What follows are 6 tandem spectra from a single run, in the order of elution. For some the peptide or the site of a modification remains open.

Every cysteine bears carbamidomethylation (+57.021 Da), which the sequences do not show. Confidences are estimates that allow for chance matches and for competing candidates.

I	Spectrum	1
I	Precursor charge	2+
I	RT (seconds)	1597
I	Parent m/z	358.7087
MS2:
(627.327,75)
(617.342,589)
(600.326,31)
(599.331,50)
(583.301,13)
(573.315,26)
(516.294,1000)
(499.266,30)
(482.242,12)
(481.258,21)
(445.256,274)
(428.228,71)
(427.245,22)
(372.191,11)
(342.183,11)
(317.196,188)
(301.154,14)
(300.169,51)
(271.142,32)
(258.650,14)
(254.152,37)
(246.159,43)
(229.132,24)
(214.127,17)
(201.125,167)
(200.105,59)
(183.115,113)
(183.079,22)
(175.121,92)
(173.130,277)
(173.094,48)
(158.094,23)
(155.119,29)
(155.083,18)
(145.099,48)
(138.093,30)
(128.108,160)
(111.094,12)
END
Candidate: VTAQAAR
Confidence: 0.99
Annotation: 516.294 = y5 | 617.342 = y6 | 173.130 = a2 | 445.256 = y4 | 317.196 = y3 | 201.125 = b2 | 183.115 = b2-18 | 175.121 = y1 | 428.228 = y4-17 | 200.105 = internal-AQ | 300.169 = y3-17 | 599.331 = y6-18 | 145.099 = internal-TA-28 | 173.094 = internal-TA | 246.159 = y2 | 254.152 = b3-18 | 271.142 = internal-AQA | 499.266 = y5-17 | 229.132 = y2-17 | 158.094 = y1-17 | 427.245 = y4-18 | 155.083 = internal-TA-18 | 301.154 = internal-TAQ | 258.650 = y5(2+) | 342.183 = internal-AQAA | 372.191 = internal-TAQA

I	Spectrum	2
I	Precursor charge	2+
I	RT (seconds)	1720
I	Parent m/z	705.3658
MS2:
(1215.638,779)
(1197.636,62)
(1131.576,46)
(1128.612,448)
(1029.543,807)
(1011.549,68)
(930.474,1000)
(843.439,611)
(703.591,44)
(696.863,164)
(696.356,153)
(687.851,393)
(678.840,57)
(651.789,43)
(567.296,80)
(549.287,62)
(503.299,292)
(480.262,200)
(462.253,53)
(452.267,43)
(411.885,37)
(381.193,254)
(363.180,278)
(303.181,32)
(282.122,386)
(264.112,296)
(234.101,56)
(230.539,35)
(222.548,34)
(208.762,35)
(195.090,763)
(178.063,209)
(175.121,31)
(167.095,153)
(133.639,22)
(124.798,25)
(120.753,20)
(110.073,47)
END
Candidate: GHSVVSPQDTVQR
Confidence: 0.99
Annotation: 930.474 = y8 | 1029.543 = y9 | 1215.638 = y11 | 195.090 = b2 | 843.439 = y7 | 1128.612 = y10 | 282.122 = b3 | 264.112 = b3-18 | 503.299 = y4 | 363.180 = b4-18 | 381.193 = b4 | 480.262 = b5 | 696.863 = precursor-18(2+) M+1 | 696.356 = precursor-18(2+) | 167.095 = a2 | 567.296 = b6 | 549.287 = b6-18 | 1197.636 = y11-18 | 462.253 = b5-18 | 110.073 = imm. H | 452.267 = a5 | 303.181 = y2 | 175.121 = y1

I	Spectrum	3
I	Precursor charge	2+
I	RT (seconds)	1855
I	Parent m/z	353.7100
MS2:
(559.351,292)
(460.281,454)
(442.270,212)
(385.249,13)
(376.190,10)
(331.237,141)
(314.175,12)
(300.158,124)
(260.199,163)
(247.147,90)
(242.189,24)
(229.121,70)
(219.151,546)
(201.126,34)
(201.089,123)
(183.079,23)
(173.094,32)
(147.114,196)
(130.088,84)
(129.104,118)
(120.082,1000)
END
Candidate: FVEALK
Confidence: 0.80
Could also be: FVEAIK (prob. 0.10)
Annotation, taking the likeliest candidate: 120.082 = imm. F | 219.151 = a2 | 460.281 = y4 | 559.351 = y5 | 442.270 = y4-18 | 147.114 = y1 | 260.199 = y2 | 331.237 = y3 | 300.158 = internal-VEA | 201.089 = internal-EA | 129.104 = y1-18 | 247.147 = b2 | 130.088 = y1-17 | 229.121 = internal-VE | 201.126 = internal-VE-28 | 173.094 = internal-EA-28 | 242.189 = y2-18 | 183.079 = internal-EA-18 | 314.175 = internal-EAL | 376.190 = b3

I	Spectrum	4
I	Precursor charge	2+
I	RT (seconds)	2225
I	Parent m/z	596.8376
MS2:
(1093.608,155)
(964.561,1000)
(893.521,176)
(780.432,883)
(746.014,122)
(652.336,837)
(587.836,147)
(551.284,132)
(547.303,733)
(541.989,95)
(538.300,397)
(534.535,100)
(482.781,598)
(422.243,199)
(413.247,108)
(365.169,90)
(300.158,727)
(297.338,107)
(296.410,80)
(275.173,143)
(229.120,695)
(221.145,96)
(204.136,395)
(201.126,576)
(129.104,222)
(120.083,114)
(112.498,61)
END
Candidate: VEALKTEFAGK
Confidence: 0.99
Annotation: 964.561 = y9 | 780.432 = y7 | 652.336 = y6 | 547.303 = y10(2+) | 300.158 = b3 | 229.120 = b2 | 482.781 = y9(2+) | 201.126 = a2 | 538.300 = y10-18(2+) | 204.136 = y2 | 129.104 = y1-18 | 422.243 = y4 | 893.521 = y8 | 1093.608 = y10 | 587.836 = precursor-18(2+) | 275.173 = y3 | 551.284 = y5 | 120.083 = imm. F | 413.247 = b4

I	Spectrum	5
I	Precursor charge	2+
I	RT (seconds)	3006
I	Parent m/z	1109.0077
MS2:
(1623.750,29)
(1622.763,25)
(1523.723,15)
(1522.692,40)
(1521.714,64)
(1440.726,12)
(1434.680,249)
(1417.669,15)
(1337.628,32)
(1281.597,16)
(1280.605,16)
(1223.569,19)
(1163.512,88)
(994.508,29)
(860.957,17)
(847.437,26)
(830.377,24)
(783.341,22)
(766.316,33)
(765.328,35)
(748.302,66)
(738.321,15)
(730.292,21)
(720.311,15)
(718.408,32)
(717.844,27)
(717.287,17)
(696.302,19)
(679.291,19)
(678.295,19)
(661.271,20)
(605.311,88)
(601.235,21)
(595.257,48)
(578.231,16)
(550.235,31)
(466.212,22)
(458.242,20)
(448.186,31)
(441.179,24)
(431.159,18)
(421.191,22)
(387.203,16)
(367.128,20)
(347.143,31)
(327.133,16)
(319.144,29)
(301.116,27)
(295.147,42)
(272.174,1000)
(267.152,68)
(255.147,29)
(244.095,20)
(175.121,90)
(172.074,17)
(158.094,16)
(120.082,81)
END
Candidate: FFGNETSPGGNDFEIFADPR
Confidence: 0.99
Annotation: 272.174 = y2 | 1434.680 = y13 | 175.121 = y1 | 605.311 = y5 | 120.082 = imm. F | 267.152 = a2 | 1521.714 = y14 | 595.257 = b5 | 295.147 = b2 | 765.328 = b7-18 | 766.316 = b7-17 | 1337.628 = y12 | 448.186 = internal-FGNE | 319.144 = internal-FGN | 994.508 = y8 | 255.147 = y2-17 | 301.116 = internal-GNE | 717.844 = y13(2+) | 847.437 = y7 | 1622.763 = y15 | 441.179 = internal-PGGND | 783.341 = b7 | 466.212 = b4 | 458.242 = y4 | 244.095 = internal-NE | 696.302 = b6 | 678.295 = b6-18 | 172.074 = internal-GN | 1281.597 = y11 M+1 | 578.231 = b5-17 | 387.203 = y3 | 158.094 = y1-17 | 1280.605 = y11

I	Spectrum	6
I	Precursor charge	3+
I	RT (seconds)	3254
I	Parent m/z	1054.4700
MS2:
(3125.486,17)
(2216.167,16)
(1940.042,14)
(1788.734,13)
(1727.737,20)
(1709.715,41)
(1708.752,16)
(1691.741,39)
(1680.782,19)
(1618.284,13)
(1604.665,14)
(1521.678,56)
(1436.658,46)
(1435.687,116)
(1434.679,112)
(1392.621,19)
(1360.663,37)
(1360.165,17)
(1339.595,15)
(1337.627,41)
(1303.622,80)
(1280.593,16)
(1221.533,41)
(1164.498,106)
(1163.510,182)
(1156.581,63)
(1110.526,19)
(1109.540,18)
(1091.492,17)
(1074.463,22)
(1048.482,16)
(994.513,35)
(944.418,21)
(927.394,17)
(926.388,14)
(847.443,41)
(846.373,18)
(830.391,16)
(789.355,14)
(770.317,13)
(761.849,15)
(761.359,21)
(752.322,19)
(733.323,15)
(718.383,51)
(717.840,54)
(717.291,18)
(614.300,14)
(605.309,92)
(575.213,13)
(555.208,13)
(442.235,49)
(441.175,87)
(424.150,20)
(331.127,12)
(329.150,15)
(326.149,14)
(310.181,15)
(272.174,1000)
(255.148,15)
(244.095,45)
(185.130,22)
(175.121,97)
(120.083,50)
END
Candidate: QDSFDTIHFFGN(deam)ETSPGGNDFEIFADPR
Confidence: 0.98
Annotation: 272.174 = y2 | 1435.687 = y13 M+1 | 1434.679 = y13 | 175.121 = y1 | 605.309 = y5 | 441.175 = internal-PGGND | 717.840 = y13(2+) | 718.383 = y6 | 120.083 = imm. F | 244.095 = b2 | 1709.715 = b15-18 | 847.443 = y7 | 1337.627 = y12 | 1221.533 = b10-17 | 994.513 = y8 | 1074.463 = b9-17 | 761.359 = y14(2+) | 944.418 = b8 | 1727.737 = b15 | 1109.540 = y9 | 1091.492 = b9 | 927.394 = b8-17 | 1280.593 = y11 | 1048.482 = precursor-18(3+) | 255.148 = y2-17 | 789.355 = b7-18 | 326.149 = internal-PGGN | 575.213 = b5-18 | 331.127 = b3

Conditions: Sample source (organism): Homo sapiens. Precursor fragmentation: HCD.